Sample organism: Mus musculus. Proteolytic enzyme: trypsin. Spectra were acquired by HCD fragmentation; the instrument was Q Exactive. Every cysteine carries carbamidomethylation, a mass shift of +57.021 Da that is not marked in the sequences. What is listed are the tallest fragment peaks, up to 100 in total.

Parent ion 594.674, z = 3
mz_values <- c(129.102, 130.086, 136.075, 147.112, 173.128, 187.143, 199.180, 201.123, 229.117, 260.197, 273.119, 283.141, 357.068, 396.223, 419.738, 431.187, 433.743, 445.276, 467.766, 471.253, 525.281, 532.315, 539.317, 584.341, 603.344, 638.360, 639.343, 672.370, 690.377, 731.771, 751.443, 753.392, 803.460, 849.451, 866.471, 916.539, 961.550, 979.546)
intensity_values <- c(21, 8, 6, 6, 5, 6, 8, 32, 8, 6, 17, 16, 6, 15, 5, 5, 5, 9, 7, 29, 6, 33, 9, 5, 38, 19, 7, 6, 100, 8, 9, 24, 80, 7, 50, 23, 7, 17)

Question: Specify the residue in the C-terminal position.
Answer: That is lysine (K).

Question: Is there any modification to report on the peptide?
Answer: Yep: a diglycine remnant of ubiquitin on K3.

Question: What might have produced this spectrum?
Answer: DLK[GG]PANLLISASGQLK
Estimated confidence: 99%
Alternatives: nothing close

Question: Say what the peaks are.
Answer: 690.38 (y7) | 803.46 (y8) | 866.47 (b7) | 603.34 (y6) | 201.12 (a2) | 471.25 (b3) | 753.39 (b6) | 916.54 (y9) | 129.10 (y1-H2O) | 273.12 (int(SGQ)) | 979.55 (b8) | 283.14 (int(PAN)) | 396.22 (int(PANL)) | 445.28 (y4) | 229.12 (b2) | 130.09 (y1-NH3) | 639.34 (b5) | 849.45 (b7-NH3) | 961.55 (b8-H2O) | 147.11 (y1) | 260.20 (y2) | 672.37 (y7-H2O) | 433.74 (b7²⁺)

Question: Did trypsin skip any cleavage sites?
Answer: Missed cleavages: none.

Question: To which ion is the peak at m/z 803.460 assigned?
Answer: The annotation at m/z 803.460 is y8, which stands for the last 8 residues (ISASGQLK), charge 1+.

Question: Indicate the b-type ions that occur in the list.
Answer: b2, b3, b5, b6, b7 and b8.